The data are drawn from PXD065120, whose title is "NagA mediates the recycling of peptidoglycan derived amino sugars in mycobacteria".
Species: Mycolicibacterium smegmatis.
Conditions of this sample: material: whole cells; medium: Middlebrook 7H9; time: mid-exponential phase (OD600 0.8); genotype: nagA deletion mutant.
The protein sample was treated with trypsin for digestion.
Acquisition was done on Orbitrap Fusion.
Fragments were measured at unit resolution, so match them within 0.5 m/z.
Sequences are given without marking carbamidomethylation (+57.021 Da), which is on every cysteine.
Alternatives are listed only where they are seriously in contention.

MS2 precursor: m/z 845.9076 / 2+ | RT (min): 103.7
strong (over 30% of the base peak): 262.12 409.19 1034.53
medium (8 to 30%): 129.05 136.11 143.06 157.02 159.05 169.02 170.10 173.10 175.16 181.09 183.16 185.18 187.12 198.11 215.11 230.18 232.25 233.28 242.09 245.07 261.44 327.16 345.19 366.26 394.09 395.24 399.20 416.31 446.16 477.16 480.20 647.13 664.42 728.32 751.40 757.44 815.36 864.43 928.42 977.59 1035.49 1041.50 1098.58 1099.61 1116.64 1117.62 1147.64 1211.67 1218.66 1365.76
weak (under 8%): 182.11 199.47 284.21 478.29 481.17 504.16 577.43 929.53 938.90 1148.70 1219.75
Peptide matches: {"NM[+15.9949]FALGLLSWM[+15.9949]YGR": "99%"}
Chemical formula: C77H115N19O20S2
Theoretical neutral mass: 1689.8007 Da
Explained intensity: 39%
Bond coverage: 11 of 13
Source protein: Pyruvate synthase (MSMEG_4646, A0R171)
Stretches of unproven order: N1-M2, W10-M11
Interpreted peaks: {"y1": 175.16, "y2": 232.25, "y3": 395.24, "y5": 728.32, "y6": 815.36, "y7": 928.42, "y8": 1041.50, "y9": 1098.58, "y10": 1211.67, "b2": 262.12, "b3": 409.19, "b4": 480.20, "y2-NH3": 215.11, "b2-NH3": 245.07, "Imm-Y": 136.11, "Imm-W": 159.05, "b4 iso1": 481.17, "y7 iso1": 929.53, "y9 iso1": 1099.61}